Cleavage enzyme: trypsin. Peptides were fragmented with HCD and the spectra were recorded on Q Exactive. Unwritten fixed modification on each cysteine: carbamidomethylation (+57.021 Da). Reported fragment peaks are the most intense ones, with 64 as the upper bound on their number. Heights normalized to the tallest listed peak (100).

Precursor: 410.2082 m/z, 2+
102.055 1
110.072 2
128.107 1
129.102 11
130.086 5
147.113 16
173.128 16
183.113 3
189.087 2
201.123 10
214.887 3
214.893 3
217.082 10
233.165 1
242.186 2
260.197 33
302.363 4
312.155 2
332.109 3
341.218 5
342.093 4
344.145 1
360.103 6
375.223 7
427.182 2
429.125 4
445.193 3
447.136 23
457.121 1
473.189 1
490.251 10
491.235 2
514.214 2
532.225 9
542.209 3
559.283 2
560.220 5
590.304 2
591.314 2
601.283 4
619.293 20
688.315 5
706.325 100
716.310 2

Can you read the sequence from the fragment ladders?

From precursor m/z 410.2082 and charge 2+, the neutral mass comes to 818.402 Da.

From a start of water plus a proton (19.018), the y ions read from the C-terminal end:
y1 147.113: +128.095 = K
y2 260.197: +113.084 = L/I
y3 375.223: +115.026 = D
y4 490.251: +115.028 = D
y5 619.293: +129.042 = E
y6 706.325: +87.032 = S
Delta (MH+ - last y): 113.08 = L/I

b ladder as read from the N-terminus, with a proton (1.007) as the base:
b2 201.123: +200.116 = a gap consistent with L/I + S, or T + V
b4 445.193: +244.070 = a gap consistent with D + E, or M(+15.99) + P
b5 560.220: +115.027 = D
The whole peptide (MH+ - H2O) lies 241.18 above the last b ion, matching a gap consistent with K + L/I

The matching sequence is ISEDDIK, which has a calculated mass of 818.402 Da. The steps do not tell L from I, so the letters chosen there are not shown by the ladders.

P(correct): 99%
Peak labels: 102.055 E immonium, 129.102 y1-18, 130.086 y1-17, 147.113 y1, 173.128 a2, 183.113 b2-18, 189.087 int(SE-28), 201.123 b2, 217.082 int(SE), 242.186 y2-18, 260.197 y2, 312.155 b3-18, 332.109 int(SED), 342.093 int(EDD-18), 344.145 int(DDI), 360.103 int(EDD), 375.223 y3, 427.182 b4-18, 445.193 b4, 447.136 int(SEDD), 473.189 int(EDDI), 490.251 y4, 532.225 a5, 542.209 b5-18, 560.220 b5, 601.283 y5-18, 619.293 y5, 688.315 y6-18, 706.325 y6